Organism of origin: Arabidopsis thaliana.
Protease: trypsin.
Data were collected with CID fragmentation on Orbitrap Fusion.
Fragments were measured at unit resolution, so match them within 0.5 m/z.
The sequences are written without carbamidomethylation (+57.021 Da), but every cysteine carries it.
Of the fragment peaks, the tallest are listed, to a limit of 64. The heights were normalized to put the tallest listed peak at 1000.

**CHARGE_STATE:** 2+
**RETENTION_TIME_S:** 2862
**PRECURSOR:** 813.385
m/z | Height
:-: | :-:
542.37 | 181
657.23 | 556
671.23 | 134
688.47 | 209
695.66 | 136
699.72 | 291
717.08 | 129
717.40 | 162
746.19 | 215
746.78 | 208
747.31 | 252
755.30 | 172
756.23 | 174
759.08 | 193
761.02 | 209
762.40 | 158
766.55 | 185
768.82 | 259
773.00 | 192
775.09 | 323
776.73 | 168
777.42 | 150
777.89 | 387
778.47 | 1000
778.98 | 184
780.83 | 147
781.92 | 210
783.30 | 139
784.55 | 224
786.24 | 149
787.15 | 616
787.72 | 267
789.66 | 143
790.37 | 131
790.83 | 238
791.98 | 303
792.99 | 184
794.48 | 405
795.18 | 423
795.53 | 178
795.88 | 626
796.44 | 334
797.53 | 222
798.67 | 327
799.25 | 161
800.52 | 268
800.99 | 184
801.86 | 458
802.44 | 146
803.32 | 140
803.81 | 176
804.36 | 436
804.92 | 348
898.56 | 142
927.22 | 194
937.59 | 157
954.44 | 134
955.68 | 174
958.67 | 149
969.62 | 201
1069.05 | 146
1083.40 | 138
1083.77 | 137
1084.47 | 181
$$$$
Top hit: AAEASIQNLADGYM(+15.99)R
Certainty: very likely
Runners-up: nothing close
Explained intensity: 15% | Cleavages seen: 6 of 14 | Order not fixed by the main ion series: A2-I6, N8-L9, G12-R15
Assigned peaks:
y(5)	657.23
y(9)	1083.40
y(14)(2+)	777.89
b(7)	671.23
b(9)	898.56
b(10)	969.62
b(11)	1084.47
y(4) or y(9)(2+)	542.37
parent-H2O(2+)	804.36